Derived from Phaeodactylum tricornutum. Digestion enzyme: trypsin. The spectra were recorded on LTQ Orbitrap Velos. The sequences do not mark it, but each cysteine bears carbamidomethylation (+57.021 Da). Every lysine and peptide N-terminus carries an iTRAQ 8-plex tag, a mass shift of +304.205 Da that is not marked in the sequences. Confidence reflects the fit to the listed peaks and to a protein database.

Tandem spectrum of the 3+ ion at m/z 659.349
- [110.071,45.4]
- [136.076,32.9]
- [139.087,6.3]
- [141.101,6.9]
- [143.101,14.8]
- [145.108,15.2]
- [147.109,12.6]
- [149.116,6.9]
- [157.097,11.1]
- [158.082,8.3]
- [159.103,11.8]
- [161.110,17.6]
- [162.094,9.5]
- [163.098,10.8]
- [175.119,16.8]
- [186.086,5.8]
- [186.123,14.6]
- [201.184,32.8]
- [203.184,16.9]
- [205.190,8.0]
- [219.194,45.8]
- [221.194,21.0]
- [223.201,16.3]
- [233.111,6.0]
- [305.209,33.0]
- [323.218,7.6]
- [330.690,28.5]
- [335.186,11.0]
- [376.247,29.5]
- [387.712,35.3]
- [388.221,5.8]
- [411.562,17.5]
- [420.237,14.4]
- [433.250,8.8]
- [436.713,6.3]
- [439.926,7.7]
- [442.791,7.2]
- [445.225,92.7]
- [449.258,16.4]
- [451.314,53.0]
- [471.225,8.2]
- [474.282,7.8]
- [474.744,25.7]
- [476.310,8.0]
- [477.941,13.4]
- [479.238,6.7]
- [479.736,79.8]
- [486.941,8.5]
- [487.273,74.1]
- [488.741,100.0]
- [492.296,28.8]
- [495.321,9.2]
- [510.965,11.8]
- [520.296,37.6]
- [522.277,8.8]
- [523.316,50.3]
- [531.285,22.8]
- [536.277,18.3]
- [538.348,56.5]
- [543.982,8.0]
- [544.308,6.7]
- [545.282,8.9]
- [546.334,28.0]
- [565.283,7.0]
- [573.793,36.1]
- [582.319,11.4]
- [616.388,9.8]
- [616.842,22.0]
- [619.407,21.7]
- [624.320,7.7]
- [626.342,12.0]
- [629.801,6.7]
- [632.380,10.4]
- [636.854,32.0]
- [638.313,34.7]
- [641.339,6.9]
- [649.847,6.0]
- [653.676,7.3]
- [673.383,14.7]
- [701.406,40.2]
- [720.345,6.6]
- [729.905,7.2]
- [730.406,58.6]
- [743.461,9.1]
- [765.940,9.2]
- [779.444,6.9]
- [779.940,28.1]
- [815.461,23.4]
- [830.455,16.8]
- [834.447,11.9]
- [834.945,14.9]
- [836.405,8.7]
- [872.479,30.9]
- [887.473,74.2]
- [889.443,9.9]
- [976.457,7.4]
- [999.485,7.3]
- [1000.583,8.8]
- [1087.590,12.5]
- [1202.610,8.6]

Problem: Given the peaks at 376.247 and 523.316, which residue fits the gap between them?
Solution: The residue mass of phenylalanine (F) is 147.068, which matches the gap of 147.069.

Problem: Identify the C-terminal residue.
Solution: Lysine, i.e. K.

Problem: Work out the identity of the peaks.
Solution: 110.071 is imm H, 136.076 is imm Y, 305.209 is whole tag, 330.690 is b3++, 376.247 is b1+, 387.712 is b4++, 436.713 is b5-NH3++, 445.225 is b5++, 451.314 is y1+, 479.736 is b6-H2O++, 488.741 is b6++, 495.321 is a2+, 523.316 is b2+, 536.277 is b7-H2O++, 538.348 is y2+, 545.282 is b7++, 565.283 is b8-NH3++, 573.793 is b8++, 629.801 is b9-NH3++, 632.380 is a3+, 638.313 is b9++, 653.676 is p-NH3+++, 701.406 is y3+, 830.455 is y4+, 887.473 is y5+, 889.443 is b5+, 1087.590 is y7+, 1202.610 is y8+

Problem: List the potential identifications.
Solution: AFHNDSLGEYSK (99%)